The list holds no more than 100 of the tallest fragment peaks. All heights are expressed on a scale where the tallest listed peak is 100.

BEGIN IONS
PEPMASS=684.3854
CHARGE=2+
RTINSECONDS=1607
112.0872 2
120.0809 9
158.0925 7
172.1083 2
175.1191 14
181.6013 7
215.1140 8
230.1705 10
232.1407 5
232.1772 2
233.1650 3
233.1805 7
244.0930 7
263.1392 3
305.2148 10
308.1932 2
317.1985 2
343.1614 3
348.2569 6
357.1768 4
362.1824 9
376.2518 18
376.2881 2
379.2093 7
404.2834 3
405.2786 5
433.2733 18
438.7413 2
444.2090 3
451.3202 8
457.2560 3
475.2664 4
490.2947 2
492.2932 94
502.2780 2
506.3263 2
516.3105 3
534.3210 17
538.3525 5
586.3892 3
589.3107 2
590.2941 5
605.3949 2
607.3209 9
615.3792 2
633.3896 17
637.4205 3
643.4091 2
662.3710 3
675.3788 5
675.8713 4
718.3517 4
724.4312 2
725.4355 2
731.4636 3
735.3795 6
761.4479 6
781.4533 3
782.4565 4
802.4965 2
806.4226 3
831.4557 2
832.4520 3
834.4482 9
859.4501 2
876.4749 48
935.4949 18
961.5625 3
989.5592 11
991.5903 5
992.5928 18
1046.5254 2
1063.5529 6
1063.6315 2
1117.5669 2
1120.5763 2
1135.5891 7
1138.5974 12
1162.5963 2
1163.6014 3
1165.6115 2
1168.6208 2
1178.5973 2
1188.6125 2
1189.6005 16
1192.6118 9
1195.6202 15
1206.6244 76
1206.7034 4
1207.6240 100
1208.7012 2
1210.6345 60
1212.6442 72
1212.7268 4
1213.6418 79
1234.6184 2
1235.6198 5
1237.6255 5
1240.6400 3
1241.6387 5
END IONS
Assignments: [(112.0872, "immonium R-NH3"), (120.0809, "immonium F"), (158.0925, "y1-NH3+"), (175.1191, "y1+"), (215.1140, "y2-NH3+"), (232.1407, "y2+"), (305.2148, "tag ion"), (343.1614, "int VQD"), (357.1768, "int QDL"), (362.1824, "y3-NH3+"), (379.2093, "y3+"), (405.2786, "a1+"), (433.2733, "b1+"), (444.2090, "int TVQD"), (475.2664, "y4-NH3+"), (492.2932, "y4+"), (506.3263, "a2+"), (516.3105, "b2-H2O+"), (534.3210, "b2+"), (589.3107, "y5-H2O+"), (590.2941, "y5-NH3+"), (605.3949, "a3+"), (607.3209, "y5+"), (615.3792, "b3-H2O+"), (633.3896, "b3+"), (675.3788, "parent-H2O++"), (675.8713, "parent-NH3++"), (718.3517, "y6-NH3+"), (735.3795, "y6+"), (761.4479, "b4+"), (834.4482, "y7+"), (859.4501, "b5-NH3+"), (876.4749, "b5+"), (935.4949, "y8+"), (961.5625, "a6+"), (989.5592, "b6+")]
Possible peptides:
* [+304.2071]-QTVQDLFGR	firm
Formula: C54[13C]7H99N15[15N]2O18
Theoretical neutral mass: 1366.7530 Da
Explained intensity: 37%
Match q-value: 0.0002
Neutral mass: 1366.756 Da
Termini: one end was not made by the enzyme
Residues the ladder does not order: none

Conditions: In terms of species, the sample is from Mus musculus. Enzyme used for proteolysis: trypsin. The peptide ions were fragmented by HCD; the mass spectrometer was Orbitrap Eclipse.